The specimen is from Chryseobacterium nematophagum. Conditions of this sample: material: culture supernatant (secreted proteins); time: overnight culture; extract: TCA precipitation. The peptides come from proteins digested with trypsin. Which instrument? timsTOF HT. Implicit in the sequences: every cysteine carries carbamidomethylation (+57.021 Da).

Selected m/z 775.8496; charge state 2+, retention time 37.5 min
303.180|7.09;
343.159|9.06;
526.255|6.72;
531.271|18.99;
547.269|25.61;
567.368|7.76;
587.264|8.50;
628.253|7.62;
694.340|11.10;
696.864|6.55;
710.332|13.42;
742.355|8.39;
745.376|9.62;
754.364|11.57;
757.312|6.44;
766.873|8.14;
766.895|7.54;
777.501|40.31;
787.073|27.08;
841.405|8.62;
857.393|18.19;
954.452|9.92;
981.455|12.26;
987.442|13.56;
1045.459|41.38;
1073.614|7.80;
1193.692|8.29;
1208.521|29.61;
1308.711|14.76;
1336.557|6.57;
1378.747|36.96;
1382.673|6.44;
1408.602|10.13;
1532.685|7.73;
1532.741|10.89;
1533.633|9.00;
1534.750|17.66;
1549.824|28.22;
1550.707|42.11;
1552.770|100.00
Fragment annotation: [(303.180, "y3"), (343.159, "b4"), (547.269, "y5"), (710.332, "y6"), (857.393, "y7"), (981.455, "y9-64"), (1045.459, "y9"), (1208.521, "y10"), (1408.602, "y12")]
Peptide call: AAAEYGMFYPM[Oxidation]GAR [more likely than not]; else AAAEYGM[Oxidation]FYPMGAR [less likely]
Observed mass: 1549.685 Da